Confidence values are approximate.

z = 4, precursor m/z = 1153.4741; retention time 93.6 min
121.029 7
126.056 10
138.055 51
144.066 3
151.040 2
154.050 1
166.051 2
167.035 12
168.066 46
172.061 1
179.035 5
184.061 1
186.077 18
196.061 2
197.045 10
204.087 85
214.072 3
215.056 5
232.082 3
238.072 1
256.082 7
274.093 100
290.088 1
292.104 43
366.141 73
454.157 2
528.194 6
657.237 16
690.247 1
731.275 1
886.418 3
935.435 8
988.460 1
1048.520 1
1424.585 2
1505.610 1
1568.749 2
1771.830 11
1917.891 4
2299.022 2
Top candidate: no peptide assigned

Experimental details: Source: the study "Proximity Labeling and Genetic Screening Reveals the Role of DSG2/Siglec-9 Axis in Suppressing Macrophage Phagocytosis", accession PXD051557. This sample is of Homo sapiens origin. Sample details: strain: A375 melanoma cell line; material: cells; extract: streptavidin enrichment of biotinylated proteins. The enzyme used for digestion was trypsin. The mass spectrometer used was Q Exactive, with HCD as the fragmentation method.